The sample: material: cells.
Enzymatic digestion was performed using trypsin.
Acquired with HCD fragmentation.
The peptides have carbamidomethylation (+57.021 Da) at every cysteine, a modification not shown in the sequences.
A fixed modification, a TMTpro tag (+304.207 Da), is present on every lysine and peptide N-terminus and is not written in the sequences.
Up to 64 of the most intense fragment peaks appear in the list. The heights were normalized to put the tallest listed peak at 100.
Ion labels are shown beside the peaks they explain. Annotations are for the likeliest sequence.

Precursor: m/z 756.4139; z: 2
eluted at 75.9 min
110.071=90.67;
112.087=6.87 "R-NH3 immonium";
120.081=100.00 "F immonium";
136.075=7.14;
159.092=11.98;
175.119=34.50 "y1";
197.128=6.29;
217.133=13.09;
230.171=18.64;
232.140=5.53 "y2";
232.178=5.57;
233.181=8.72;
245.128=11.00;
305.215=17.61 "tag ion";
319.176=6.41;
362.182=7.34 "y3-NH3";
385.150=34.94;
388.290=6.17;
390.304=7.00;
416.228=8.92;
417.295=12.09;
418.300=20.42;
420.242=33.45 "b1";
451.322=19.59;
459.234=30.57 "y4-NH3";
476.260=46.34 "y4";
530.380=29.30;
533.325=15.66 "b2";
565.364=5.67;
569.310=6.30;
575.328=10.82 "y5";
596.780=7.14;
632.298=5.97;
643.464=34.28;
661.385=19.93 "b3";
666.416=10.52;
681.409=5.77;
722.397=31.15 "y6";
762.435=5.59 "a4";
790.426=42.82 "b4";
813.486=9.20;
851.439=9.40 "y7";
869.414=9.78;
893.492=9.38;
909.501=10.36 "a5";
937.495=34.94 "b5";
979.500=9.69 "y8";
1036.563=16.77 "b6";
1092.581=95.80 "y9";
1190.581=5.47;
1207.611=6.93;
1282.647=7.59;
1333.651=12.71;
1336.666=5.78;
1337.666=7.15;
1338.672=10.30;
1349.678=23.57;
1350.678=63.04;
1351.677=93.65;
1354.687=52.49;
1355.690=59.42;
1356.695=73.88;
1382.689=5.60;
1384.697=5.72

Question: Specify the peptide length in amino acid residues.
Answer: Residue count: 10.

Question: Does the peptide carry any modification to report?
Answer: The answer is no.

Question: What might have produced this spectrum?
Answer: DLQEFVPFGR
Estimated confidence: 0.99

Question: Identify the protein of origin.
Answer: Anaphase-promoting complex subunit 1 (ANAPC1, Q9H1A4), residues 16 to 25.